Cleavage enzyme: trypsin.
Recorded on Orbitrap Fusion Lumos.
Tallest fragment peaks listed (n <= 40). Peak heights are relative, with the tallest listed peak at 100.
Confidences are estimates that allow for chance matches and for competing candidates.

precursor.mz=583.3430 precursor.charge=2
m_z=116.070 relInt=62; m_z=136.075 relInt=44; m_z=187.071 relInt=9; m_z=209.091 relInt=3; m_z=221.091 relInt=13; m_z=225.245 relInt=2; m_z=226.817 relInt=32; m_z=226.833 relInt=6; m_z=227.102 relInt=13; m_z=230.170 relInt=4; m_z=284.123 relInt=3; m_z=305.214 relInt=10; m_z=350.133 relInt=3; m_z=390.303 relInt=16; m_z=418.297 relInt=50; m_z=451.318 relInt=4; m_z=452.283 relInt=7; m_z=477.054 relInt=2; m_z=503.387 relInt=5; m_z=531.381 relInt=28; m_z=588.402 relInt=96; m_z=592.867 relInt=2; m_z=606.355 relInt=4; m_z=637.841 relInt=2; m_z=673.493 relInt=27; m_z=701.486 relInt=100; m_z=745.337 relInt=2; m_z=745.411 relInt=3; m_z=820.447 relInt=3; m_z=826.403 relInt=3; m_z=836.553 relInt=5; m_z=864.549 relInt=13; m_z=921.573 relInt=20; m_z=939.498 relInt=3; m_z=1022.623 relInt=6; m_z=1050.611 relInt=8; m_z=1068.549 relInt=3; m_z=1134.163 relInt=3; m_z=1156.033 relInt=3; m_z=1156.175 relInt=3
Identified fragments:
116.070 → y1
418.297 → b1
531.381 → b2
588.402 → b3
701.486 → b4
864.549 → b5
921.573 → b6
1050.611 → b7
227.102 → y2-H2O
284.123 → y3-H2O
390.303 → a1
503.387 → a2
673.493 → a4
836.553 → a5
1022.623 → a7
187.071 → internal GE
221.091 → internal YG
350.133 → internal YGE
136.075 → immonium Y
305.214 → whole tag
Assignment: (tmtpro)-LIGLYGEP [0.99]
Molecular formula: C49[13C]7H89N9[15N]2O15
Error: -0.1 ppm
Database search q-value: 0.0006
Stretches of unproven order: none